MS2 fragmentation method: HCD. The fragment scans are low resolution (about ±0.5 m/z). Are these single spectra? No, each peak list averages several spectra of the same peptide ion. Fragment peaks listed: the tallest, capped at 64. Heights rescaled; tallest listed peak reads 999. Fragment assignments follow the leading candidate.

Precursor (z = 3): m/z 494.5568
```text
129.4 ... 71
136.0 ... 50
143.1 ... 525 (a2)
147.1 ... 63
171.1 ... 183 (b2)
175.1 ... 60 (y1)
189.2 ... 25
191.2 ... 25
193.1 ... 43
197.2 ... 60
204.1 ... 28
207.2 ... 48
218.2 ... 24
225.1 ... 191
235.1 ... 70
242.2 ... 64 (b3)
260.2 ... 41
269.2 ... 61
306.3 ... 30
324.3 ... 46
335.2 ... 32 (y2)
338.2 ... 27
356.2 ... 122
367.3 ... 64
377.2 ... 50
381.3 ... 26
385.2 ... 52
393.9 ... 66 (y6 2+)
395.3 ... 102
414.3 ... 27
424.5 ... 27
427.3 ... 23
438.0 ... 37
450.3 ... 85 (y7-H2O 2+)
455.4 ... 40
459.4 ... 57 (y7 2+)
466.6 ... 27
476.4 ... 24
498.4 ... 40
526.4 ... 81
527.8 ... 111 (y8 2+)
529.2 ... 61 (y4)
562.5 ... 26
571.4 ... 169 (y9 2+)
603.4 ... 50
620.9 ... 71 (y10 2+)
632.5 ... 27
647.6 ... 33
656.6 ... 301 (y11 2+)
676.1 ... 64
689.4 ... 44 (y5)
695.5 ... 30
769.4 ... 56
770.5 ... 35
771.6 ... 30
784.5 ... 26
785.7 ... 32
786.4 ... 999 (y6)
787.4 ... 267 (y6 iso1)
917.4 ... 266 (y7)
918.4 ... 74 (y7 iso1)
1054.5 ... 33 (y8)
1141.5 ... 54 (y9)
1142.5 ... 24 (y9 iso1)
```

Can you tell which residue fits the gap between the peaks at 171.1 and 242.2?
The gap comes to 71.1. The residue that fits is alanine (A), residue mass 71.0.

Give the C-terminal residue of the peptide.
The residue is arginine (R).

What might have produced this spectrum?
AVAVSHMPC[Carbamidomethyl]GHC[Carbamidomethyl]R
Conf.: secure, 99%

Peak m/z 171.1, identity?
m/z 171.1 is due to b2, that is, the first 2 residues (AV), charge 1+.